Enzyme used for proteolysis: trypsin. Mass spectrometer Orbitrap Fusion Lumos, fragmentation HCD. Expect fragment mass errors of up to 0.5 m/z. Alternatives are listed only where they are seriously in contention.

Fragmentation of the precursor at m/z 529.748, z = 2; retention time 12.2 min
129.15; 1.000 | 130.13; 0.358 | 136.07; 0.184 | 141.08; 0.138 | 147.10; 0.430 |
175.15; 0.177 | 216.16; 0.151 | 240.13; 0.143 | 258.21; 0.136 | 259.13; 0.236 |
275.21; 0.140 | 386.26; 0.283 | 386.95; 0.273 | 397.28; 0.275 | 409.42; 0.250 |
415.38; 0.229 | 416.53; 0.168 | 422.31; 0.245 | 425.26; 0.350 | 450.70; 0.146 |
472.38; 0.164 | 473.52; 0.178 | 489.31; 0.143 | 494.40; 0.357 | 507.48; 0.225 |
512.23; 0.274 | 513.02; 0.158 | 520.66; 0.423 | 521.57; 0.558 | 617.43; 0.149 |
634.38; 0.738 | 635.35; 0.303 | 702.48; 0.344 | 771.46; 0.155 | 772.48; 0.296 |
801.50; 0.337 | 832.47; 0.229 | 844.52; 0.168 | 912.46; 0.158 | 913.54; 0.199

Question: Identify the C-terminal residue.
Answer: Lysine (K).

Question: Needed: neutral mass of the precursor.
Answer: Evaluating 2 × (m/z − 1.00728) gives 1057.481 Da.

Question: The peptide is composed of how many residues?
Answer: A total of 9 residues.

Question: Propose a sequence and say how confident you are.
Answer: ASEHPDFQK (99%)

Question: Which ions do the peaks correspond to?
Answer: 129.15 is y(1)-H2O | 634.38 is y(5) | 147.10 is y(1) | 520.66 is precursor-H2O^2+ | 494.40 is y(8)^2+ | 425.26 is b(4) | 635.35 is y(5) iso1 | 386.26 is y(6)^2+ | 397.28 is a(4) | 422.31 is y(3) | 912.46 is b(8) | 771.46 is y(6) | 617.43 is y(5)-NH3 | 450.70 is y(7)^2+ | 275.21 is y(2) | 141.08 is b(2)-H2O | 258.21 is y(2)-NH3

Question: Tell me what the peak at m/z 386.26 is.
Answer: The peak at m/z 386.26 is y(6)^2+: the last 6 residues (HPDFQK), charge 2+.